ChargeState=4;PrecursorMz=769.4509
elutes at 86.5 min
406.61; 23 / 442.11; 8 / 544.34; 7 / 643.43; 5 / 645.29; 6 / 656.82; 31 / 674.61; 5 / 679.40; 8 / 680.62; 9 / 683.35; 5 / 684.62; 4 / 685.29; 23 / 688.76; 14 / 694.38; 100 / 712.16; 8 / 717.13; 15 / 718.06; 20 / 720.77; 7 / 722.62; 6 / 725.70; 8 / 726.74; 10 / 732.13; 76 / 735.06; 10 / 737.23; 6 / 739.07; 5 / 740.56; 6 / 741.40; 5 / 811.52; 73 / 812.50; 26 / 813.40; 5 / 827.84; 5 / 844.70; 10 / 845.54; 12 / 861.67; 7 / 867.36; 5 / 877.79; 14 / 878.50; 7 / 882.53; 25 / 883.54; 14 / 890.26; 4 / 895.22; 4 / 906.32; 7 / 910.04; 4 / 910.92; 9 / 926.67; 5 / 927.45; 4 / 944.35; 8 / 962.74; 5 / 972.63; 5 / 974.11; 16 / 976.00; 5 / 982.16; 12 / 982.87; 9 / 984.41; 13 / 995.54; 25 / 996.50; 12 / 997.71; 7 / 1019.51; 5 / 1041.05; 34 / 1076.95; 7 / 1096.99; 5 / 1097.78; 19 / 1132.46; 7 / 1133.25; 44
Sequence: DKTKWGGKGVLKAVGNVNNIIAPAVVKANL
How sure: 99%
Could also be: none
Modified residues: none | Elemental formula: C139H236N40O38 | Calculated monoisotopic mass: 3073.7764 Da | Error: -0.6 ppm | Intensity explained: 57% | Bonds covered: 11 of 29 | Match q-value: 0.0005 | Protein: Enolase 1-1 (eno101, P40370) | Protein's organism: Schizosaccharomyces pombe | Observed mass: 3073.774 Da | Order taken from the database: D1-T3, K4-A13, G15-N19, P23-A24, K27-N29
Identified fragments:
- 544.34: y5
- 643.43: y6 +V
- 811.52: y8 +PA
- 882.53: y9 +A
- 995.54: y10 +I
- 910.92: y27 3+
- 685.29: b13 2+
- 735.06: b14 2+ +V
- 984.41: b19 2+
- 656.82: b19 3+
- 1041.05: b20 2+ +I
- 694.38: b20 3+
- 732.13: b21 3+ +I
- 877.79: b26 3+
- 982.16: b29 3+ +KAN
- 844.70: b25 3+ or y17-H2O 2+
- 812.50: y8 isotope
- 883.54: y9 isotope
- 996.50: y10 isotope

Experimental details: Sampled organism(s): Schizosaccharomyces pombe OY26. Conditions of this sample: strain: oy26; material: whole cell lysate; extract: in-gel digest with AspN. Protease: Asp-N. Mass spectrometer LTQ Orbitrap Elite, fragmentation CID. Low-resolution MS/MS; allow 0.5 m/z on fragment masses.